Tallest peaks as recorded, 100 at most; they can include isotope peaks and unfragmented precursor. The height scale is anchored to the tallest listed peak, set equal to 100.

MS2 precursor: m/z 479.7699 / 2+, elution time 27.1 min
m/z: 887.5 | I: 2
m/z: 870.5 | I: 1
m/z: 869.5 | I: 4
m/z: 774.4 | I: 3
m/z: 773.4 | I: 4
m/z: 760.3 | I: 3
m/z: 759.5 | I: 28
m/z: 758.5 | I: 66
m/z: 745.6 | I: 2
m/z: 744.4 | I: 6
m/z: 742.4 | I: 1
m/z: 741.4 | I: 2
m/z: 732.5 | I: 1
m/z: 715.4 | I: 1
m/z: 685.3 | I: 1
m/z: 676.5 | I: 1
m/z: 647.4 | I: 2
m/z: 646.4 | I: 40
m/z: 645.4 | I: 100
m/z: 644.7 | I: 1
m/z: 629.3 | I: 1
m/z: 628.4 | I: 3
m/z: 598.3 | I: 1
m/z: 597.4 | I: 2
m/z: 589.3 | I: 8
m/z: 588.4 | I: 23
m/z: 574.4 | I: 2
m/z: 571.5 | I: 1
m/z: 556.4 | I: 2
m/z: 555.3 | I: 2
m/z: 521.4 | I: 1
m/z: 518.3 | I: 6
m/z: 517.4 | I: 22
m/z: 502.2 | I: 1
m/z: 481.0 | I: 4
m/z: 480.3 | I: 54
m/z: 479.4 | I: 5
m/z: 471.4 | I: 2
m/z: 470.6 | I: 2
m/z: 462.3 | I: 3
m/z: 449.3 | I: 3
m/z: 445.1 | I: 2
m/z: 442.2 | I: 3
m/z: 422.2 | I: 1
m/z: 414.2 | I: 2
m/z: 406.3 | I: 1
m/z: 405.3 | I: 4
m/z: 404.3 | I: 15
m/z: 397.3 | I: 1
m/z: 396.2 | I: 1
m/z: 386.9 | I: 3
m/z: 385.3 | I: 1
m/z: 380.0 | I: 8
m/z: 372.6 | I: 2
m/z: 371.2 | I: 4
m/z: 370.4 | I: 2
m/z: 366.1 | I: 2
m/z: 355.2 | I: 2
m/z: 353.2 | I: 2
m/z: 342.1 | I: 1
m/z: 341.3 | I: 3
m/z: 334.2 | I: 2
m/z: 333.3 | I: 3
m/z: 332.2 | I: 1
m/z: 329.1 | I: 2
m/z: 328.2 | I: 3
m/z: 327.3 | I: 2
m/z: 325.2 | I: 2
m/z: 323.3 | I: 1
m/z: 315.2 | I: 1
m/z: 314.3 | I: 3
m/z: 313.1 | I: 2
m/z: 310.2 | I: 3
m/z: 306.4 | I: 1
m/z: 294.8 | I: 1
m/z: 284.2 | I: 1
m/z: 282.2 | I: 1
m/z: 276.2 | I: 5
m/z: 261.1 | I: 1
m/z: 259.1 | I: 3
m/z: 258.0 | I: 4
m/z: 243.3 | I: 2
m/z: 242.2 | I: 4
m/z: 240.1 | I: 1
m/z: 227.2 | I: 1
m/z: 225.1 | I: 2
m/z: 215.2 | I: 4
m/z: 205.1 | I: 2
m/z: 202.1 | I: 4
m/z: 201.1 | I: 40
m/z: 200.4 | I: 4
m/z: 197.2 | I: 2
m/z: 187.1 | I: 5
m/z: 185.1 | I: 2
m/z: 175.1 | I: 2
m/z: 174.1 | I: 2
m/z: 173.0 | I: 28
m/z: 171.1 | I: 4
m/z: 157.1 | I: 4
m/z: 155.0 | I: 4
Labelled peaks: 173.0 a2+; 175.1 y1+; 201.1 b2+; 276.2 y2+; 314.3 b3+; 371.2 b4+; 380.0 y7++; 404.3 y3+; 405.3 y3+ 13C; 442.2 b5+; 517.4 y4+; 518.3 y4+ 13C; 588.4 y5+; 589.3 y5+ 13C; 628.4 y6-NH3+; 629.3 y6-NH3+ 13C; 645.4 y6+; 646.4 y6+ 13C; 758.5 y7+; 759.5 y7+ 13C; 869.5 y8-H2O+; 887.5 y8+
Peptide call: AELGAIQTR
Est. probability: 0.99
Competing matches: -
Chemical formula: C40H71N13O14 | Measured neutral mass: 957.525 Da | Stretches of unproven order: none

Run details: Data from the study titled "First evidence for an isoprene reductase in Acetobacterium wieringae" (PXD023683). Recorded for this sample: organism: enrichment culture (Acetobacterium wieringae and Comamonas sp.); material: cells; medium: H2/bicarbonate minimal medium; treatment: no isoprene; time: 10 days. Protein cleavage by trypsin. These are HCD spectra acquired on Orbitrap Fusion Lumos. MS2 resolution: low (0.5 m/z tolerance).